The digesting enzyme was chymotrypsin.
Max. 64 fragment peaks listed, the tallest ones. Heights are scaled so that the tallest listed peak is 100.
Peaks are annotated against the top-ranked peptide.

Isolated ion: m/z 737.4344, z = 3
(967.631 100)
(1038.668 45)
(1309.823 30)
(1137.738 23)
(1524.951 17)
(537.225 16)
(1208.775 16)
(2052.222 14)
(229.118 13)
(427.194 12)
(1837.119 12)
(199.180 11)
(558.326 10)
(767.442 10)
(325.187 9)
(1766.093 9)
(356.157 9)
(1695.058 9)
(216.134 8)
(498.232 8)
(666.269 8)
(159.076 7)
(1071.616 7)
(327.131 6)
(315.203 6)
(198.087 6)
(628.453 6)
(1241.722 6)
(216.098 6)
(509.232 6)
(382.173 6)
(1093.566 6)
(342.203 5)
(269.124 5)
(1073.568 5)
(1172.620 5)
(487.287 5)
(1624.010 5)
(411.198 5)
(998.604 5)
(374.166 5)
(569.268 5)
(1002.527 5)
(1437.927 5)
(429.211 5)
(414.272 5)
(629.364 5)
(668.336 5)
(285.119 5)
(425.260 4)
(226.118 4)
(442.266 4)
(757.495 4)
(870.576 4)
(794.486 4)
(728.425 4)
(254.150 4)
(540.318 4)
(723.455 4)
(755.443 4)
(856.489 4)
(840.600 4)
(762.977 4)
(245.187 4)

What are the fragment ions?
mz,ion
245.187,y2 +LL
628.453,y5 +RVK
757.495,y6 +E
870.576,y7 +I
967.631,y8 +P
1038.668,y9 +A
1137.738,y10 +V
1208.775,y11 +A
1309.823,y12 +T
1437.927,y13 +K
1524.951,y14 +S
762.977,y14++
1624.010,y15 +V
1695.058,y16 +A
1766.093,y17 +A
1837.119,y18 +A
2052.222,y21 +GGT
159.076,b2 +AS
216.098,b3 +G
374.166,b5 +GT
1002.527,b12
1073.568,b13 +A
1172.620,b14 +V
198.087,b3-H2O
356.157,b5-H2O
427.194,b6-H2O
498.232,b7-H2O
569.268,b8-H2O
668.336,b9-H2O
216.134,internal SK
315.203,internal VSK
723.455,internal PIERVK

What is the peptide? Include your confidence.
ASGGTAAAVSKTAVAPIERVKLL (very strong, 99%)